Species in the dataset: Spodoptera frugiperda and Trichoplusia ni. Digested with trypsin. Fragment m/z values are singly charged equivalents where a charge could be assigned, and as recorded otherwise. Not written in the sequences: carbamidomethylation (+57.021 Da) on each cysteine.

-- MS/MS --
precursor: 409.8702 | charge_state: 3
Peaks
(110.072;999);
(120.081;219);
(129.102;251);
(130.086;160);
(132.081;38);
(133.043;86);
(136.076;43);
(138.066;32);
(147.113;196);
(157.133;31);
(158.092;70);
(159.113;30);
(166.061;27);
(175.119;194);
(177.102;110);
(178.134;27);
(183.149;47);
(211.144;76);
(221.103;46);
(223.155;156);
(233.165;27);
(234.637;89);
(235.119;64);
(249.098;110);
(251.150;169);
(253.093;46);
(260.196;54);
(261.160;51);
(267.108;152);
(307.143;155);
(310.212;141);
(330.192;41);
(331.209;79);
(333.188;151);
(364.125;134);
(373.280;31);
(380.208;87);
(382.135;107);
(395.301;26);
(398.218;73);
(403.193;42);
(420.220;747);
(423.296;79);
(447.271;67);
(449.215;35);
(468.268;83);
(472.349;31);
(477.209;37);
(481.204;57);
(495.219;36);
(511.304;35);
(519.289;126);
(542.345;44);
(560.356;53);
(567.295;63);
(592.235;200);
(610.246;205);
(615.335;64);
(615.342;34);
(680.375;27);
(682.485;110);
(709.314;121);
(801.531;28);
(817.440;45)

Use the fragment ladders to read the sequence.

Precursor neutral mass is 1226.589 Da (m/z 409.8702, charge state 3+).

The y ions, taken from the C-terminus, build up from water plus a proton (19.018):
y1 175.119: +156.101 = R
y3 333.188: +158.069 = a mass that would fit A + S, or G + T
y4 420.220: +87.032 = S
y5 519.289: +99.069 = V
End of the y ladder to MH+: 708.31 = residues not identified by this step

The b ions, taken from the N-terminus, build up from a proton (1.007):
b2 267.108: +266.101 = a mass that would fit E + H
b3 382.135: +115.027 = D
b4 495.219: +113.084 = L/I
b5 610.246: +115.027 = D
b6 709.314: +99.068 = V

That gives <266.101>DLDVVS<158.069>R; these steps do not settle the rest. Each L may be isoleucine.

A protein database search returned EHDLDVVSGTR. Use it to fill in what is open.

266.101 Da is EH, whose residues add up to 266.102.
158.069 Da is GT, whose residues add up to 158.069.
Peptide mass: 1226.589 Da (calculated).

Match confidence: 0.99
Matched peaks:
- imm(H), 110.072
- y1-NH3, 158.092
- y1, 175.119
- b2-H2O, 249.098
- internal-HD, 253.093
- b2, 267.108
- y3, 333.188
- b3-H2O, 364.125
- b3, 382.135
- y4-NH3, 403.193
- y4, 420.220
- b4-H2O, 477.209
- internal-HDLD, 481.204
- b4, 495.219
- y5, 519.289
- b5-H2O, 592.235
- b5, 610.246
- b6, 709.314